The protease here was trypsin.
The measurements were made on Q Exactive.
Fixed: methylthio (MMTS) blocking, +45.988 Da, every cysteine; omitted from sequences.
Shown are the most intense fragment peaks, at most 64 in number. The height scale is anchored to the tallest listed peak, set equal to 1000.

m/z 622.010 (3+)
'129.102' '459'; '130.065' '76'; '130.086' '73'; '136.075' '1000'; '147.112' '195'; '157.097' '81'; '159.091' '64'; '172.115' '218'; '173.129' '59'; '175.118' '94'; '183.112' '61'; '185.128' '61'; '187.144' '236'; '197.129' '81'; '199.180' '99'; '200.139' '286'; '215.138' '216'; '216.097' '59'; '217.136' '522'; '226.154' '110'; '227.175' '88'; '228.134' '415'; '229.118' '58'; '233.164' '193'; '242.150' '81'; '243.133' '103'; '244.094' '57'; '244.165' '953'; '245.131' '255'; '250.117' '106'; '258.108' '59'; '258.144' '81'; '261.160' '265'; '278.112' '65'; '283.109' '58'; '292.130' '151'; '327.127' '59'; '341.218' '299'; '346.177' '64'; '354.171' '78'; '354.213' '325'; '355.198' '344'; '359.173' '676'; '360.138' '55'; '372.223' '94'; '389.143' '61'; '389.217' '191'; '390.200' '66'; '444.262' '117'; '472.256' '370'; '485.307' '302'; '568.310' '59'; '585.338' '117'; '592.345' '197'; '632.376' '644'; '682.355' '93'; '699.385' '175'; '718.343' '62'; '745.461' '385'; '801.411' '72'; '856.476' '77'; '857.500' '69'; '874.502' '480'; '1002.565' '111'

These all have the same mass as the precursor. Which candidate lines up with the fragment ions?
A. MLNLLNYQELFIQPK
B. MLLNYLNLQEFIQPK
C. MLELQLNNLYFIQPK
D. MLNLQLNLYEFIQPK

A

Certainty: good, 90%
Peak assignments: 129.102 y1-H2O, 130.086 y1-NH3, 136.075 imm Y, 147.112 y1, 199.180 internal LL-CO, 200.139 internal LN-CO, 215.138 internal EL-CO, 217.136 a2, 226.154 y2-H2O, 227.175 internal LL, 228.134 internal LN, 233.164 internal LF-CO, 242.150 internal IQ, 243.133 internal EL, 244.165 y2, 245.131 b2, 250.117 internal NY-CO, 258.108 internal QE, 261.160 internal LF, 278.112 internal NY, 292.130 internal YQ, 341.218 internal LNL, 354.213 y3-H2O, 355.198 y3-NH3, 359.173 b3, 372.223 y3, 389.217 internal FIQ, 390.200 internal ELF, 444.262 a4, 472.256 b4, 485.307 y4, 568.310 b5-NH3, 585.338 b5, 632.376 y5, 682.355 b6-NH3, 699.385 b6, 745.461 y6, 874.502 y7, 1002.565 y8